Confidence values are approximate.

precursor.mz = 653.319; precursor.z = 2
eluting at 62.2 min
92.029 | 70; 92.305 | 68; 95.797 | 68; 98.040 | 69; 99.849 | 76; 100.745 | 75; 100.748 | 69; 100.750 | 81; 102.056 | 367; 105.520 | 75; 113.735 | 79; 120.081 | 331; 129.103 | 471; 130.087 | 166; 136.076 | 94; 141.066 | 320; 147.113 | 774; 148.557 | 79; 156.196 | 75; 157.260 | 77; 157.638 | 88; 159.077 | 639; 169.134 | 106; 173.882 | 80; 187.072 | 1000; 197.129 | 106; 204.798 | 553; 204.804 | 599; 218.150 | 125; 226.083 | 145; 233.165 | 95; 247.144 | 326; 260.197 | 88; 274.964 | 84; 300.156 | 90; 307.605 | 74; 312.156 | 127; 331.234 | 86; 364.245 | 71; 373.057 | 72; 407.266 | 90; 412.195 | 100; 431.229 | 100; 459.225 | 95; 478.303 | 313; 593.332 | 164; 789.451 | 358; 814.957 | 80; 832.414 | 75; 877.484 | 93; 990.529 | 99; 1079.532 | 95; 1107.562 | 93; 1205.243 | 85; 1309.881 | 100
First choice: GEENSPVDFIAK, probability 99%
Mods: none; Matched intensity: 53%; Bonds covered: 8 of 11; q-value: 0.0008; Observed mass: 1304.623 Da; Residues the ladder does not order: G1-E2, N4-S5, P6-V7
Interpreted peaks: 102.056 imm. E, 120.081 imm. F, 129.103 y1-H2O, 130.087 y1-NH3, 147.113 y1, 159.077 a2, 169.134 int PV-CO, 187.072 b2, 197.129 int PV, 218.150 y2, 312.156 int PVD, 331.234 y3, 459.225 int PVDF, 478.303 y4, 593.332 y5, 789.451 y7, 990.529 y9

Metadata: Proteins were cut into peptides with trypsin. The instrument used was Q Exactive.